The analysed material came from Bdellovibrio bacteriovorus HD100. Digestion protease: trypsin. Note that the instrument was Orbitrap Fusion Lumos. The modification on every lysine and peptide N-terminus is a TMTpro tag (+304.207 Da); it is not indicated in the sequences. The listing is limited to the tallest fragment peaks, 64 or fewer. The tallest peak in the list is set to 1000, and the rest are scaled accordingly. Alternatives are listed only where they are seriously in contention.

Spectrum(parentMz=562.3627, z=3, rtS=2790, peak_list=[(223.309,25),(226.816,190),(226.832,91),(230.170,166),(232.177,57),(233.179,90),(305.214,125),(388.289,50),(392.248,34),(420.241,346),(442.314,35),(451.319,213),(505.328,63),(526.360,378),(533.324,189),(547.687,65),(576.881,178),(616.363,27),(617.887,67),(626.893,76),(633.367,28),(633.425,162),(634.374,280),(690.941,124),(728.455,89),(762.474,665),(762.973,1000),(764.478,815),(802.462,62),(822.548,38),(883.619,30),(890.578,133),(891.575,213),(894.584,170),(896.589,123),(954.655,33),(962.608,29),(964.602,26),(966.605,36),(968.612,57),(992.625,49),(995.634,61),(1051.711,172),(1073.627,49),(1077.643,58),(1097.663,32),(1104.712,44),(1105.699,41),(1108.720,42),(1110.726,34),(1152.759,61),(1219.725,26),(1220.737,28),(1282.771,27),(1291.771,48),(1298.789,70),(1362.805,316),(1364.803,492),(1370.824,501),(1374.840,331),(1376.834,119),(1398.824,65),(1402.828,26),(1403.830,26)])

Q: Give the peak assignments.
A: [(305.214, "tag ion"), (392.248, "a1"), (420.241, "b1"), (442.314, "y2 2+"), (451.319, "y1"), (505.328, "a2"), (526.360, "y4 2+"), (533.324, "b2"), (576.881, "y5 2+"), (616.363, "b3-H2O"), (617.887, "b6 2+"), (633.425, "y6 2+"), (634.374, "b3"), (802.462, "b5"), (883.619, "y2"), (954.655, "y3"), (1051.711, "y4"), (1152.759, "y5")]

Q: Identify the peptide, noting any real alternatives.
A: DITPAKK (almost certain)

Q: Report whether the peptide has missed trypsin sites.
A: Cleavage did not occur after K6; the total is 1.

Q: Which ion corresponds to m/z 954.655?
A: You are looking at y3 at m/z 954.655, which corresponds to the last 3 residues (AKK), charge 1+.

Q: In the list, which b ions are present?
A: b1, b2, b3, b5 and b6.

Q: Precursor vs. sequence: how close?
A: Error -2.5 ppm vs. calculated m/z 562.3641.